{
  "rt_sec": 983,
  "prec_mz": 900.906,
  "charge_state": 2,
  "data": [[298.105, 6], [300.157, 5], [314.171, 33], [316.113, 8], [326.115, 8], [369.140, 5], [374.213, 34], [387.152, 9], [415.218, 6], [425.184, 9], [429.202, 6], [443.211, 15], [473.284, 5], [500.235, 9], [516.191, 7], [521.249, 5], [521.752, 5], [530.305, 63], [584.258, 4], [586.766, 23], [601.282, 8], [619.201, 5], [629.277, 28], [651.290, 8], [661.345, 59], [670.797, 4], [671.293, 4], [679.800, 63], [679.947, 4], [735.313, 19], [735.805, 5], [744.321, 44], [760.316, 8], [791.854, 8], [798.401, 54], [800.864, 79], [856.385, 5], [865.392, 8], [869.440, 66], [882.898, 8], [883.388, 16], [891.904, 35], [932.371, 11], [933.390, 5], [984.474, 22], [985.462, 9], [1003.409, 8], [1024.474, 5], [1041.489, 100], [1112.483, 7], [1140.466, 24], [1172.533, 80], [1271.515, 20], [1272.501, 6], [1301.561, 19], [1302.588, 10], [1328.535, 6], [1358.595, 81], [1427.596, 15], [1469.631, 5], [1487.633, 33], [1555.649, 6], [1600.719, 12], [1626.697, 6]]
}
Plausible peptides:
- AELEGEMGDAHMGVQAR (0.90)
- AEIEGEMGDAHMGVQAR (0.05)
Mass alone cannot separate the I and L versions.
Molecular formula: C72H117N23O27S2; Monoisotopic mass: 1799.7931 Da; Bond coverage: 16 of 16; Measured neutral mass: 1799.797 Da
Fragment assignments (best match): 374.213 is y3 +QAR, 473.284 is y4 +V, 530.305 is y5 +G, 661.345 is y6 +M, 798.401 is y7 +H, 869.440 is y8 +A, 984.474 is y9 +D, 1041.489 is y10 +G, 521.249 is y10^2, 1172.533 is y11 +M, 586.766 is y11^2, 1301.561 is y12 +E, 651.290 is y12^2, 1358.595 is y13 +G, 679.800 is y13^2, 1487.633 is y14 +E, 744.321 is y14^2, 1600.719 is y15 +L, 800.864 is y15^2, 865.392 is y16^2 +E, 314.171 is b3 +AEL, 443.211 is b4 +E, 500.235 is b5 +G, 629.277 is b6 +E, 760.316 is b7 +M, 932.371 is b9 +GD, 1003.409 is b10 +A, 1140.466 is b11 +H, 1271.515 is b12 +M, 1328.535 is b13 +G, 1427.596 is b14 +V, 1555.649 is b15 +Q, 1626.697 is b16 +A, 1024.474 is y10-17, 670.797 is y13-18^2, 671.293 is y13-17^2, 1469.631 is y14-18, 735.313 is y14-18^2, 735.805 is y14-17^2, 791.854 is y15-18^2, 856.385 is y16-18^2, 415.218 is a4, 601.282 is a6, 891.904 is parent-18^2, 298.105 is int EGE-18, 300.157 is int LEG, 316.113 is int EGE, 521.752 is y10^2+i

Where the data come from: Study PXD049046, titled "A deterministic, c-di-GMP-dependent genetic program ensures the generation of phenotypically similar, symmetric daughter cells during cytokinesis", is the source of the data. Biological source: Myxococcus xanthus. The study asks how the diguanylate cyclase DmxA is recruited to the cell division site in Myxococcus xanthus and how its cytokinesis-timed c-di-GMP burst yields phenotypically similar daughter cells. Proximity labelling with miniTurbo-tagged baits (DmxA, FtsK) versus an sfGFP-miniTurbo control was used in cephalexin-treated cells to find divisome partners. Cells with biotin 100 µM and cephalexin 35 µg/ml for 4 h; RIPA lysis, streptavidin bead enrichment, on-bead trypsin digest, C18 desalting; nanoLC C18 40 min gradient, Orbitrap Exploris 480, data-dependent acquisition. The sample: material: cells; treatment: biotin 100 µM and cephalexin 35 µg/ml; time: 4 h; medium: 1% CTT liquid medium; extract: streptavidin enrichment of biotinylated proteins, on-bead tryptic digest. The sample was digested using trypsin. Instrument: Orbitrap Exploris 480 (fragmentation by HCD).